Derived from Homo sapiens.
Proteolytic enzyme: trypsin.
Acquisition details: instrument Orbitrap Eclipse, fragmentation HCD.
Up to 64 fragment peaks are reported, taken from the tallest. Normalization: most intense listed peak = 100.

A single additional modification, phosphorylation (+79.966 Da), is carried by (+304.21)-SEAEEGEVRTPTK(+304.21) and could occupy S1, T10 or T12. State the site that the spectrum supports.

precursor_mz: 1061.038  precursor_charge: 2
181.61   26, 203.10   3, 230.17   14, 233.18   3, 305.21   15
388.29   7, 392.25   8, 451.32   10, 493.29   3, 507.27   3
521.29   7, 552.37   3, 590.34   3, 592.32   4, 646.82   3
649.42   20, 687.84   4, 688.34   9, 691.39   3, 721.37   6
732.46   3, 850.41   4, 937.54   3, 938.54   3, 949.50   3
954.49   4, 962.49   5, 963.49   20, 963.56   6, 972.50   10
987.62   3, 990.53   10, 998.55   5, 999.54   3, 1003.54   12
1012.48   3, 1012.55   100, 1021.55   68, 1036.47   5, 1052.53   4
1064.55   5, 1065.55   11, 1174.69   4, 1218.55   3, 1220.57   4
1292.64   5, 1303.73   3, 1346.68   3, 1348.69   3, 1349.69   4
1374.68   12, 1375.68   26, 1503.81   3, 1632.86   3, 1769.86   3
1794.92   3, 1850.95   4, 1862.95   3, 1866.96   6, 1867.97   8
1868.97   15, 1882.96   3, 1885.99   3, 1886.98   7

The site of modification is T10; the peptide is (+304.21)-SEAEEGEVRT(+79.97)PTK(+304.21). Checked against y2 at 552.37 and y3 at 649.42: T10 fits, no fit for T12. The site that agrees with b1 at 392.25, b2 at 521.29 and b4 at 721.37 is T10 and not S1.

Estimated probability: 99%
Peak identities:
  305.21 intact tag
  392.25 b1
  451.32 y1
  493.29 a2
  521.29 b2
  552.37 y2
  592.32 b3
  649.42 y3
  687.84 b10-H3PO4^2
  721.37 b4
  732.46 y4-H3PO4
  850.41 b5
  987.62 y6-H3PO4
  1036.47 b7
  1052.53 precursor-NH3^2
  1374.68 b10-H3PO4